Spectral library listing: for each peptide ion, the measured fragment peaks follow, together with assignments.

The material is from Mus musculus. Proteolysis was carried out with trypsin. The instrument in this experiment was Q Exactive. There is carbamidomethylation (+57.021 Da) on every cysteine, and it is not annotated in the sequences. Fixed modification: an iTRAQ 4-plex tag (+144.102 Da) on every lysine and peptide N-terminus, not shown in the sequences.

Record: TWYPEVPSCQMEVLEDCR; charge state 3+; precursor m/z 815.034
110.07, 19; 120.08, 18; 133.04, 9 = C(cam) immonium; 136.08, 19 = Y immonium
145.11, 50 = whole tag; 149.64, 9; 158.09, 18 = y1-NH3; 159.09, 8 = W immonium
163.12, 9; 175.12, 73 = y1; 198.09, 8; 216.15, 8
218.16, 10 = a1; 227.10, 13; 230.20, 14; 246.16, 19 = b1
257.16, 9; 258.19, 17; 291.21, 23; 315.21, 15
318.12, 9 = y2-NH3; 326.17, 8 = int. PEV; 327.11, 11; 335.15, 100 = y2
364.16, 33; 373.22, 8; 416.26, 18; 432.24, 20 = b2
435.20, 47; 444.26, 25; 445.26, 27; 450.17, 13 = y3
473.18, 10 = int. PSCQ; 502.26, 15; 534.27, 20; 545.30, 14
567.30, 18 = a3; 571.39, 42; 572.40, 43; 595.30, 44 = b3
615.35, 8; 665.35, 10; 684.37, 21; 686.42, 9
687.42, 11; 692.30, 11 = y5; 702.39, 9; 716.37, 8
791.37, 11 = y6; 796.47, 8; 797.46, 12; 821.40, 23 = b5
970.47, 13; 1019.59, 12; 1020.59, 18; 1083.56, 8
1127.54, 10; 1182.64, 10; 1183.64, 15; 1184.65, 20
1369.71, 19; 1370.71, 39; 1482.79, 8; 1483.80, 55
Match confidence: near certain